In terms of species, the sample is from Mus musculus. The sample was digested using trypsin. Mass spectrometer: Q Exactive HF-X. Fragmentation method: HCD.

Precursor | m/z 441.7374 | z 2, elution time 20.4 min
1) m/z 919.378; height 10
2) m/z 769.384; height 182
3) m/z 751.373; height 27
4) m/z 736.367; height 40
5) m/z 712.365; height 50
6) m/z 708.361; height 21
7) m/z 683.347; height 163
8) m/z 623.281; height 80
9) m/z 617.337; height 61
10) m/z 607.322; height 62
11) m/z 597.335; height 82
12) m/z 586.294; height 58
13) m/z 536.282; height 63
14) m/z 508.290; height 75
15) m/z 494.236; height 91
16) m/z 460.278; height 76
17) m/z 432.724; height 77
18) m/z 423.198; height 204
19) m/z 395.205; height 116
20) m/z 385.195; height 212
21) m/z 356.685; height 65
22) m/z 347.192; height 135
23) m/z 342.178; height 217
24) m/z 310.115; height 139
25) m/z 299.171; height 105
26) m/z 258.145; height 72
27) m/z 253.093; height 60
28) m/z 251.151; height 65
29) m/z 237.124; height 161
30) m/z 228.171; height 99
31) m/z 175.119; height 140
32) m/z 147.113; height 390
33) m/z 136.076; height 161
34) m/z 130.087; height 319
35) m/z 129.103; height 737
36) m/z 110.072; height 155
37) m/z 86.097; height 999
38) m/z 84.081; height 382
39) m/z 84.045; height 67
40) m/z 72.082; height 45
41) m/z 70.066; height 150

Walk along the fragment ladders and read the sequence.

The precursor is at m/z 441.7374, its charge is 2+, and its neutral mass is 881.460 Da.

y series (read from the C-terminus; start 19.018, water plus a proton):
y1 147.113: +128.095 = K
y3 347.192: +200.079 = perhaps A + E, or C + P (order unknown)
y4 460.278: +113.086 = L/I
y5 597.335: +137.057 = H
y6 712.365: +115.030 = D
y7 769.384: +57.019 = G
Subtract the last y ion from the whole peptide (MH+): 113.08 = L/I

b ions read from the N-terminal end; the starting point is a proton (1.007):
b ion 423.198: +422.191 = an open gap
b ion 536.282: +113.084 = L/I
b ion 607.322: +71.040 = A
b ion 736.367: +129.045 = E
From: last b ion; to: whole peptide (MH+ - H2O); difference: 128.09 = K

Peptide: LGDHIAEK | calculated mass: 881.461 Da. The masses do not tell L from I, so that choice is not read from the ladders.

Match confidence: confident
Fragment ions:
m/z 147.113: y_1
m/z 347.192: y_3
m/z 460.278: y_4
m/z 597.335: y_5
m/z 299.171: y_5++
m/z 712.365: y_6
m/z 356.685: y_6++
m/z 769.384: y_7
m/z 385.195: y_7++
m/z 423.198: b_4
m/z 536.282: b_5
m/z 607.322: b_6
m/z 736.367: b_7
m/z 129.103: y_1-H2O
m/z 130.087: y_1-NH3
m/z 751.373: y_7-H2O
m/z 258.145: a_3
m/z 395.205: a_4
m/z 508.290: a_5
m/z 251.151: internal HI
m/z 253.093: internal DH
m/z 310.115: internal GDH
m/z 84.045: imm(E-H2O)
m/z 84.081: imm(K-NH3)
m/z 86.097: imm(L/I)
m/z 110.072: imm(H)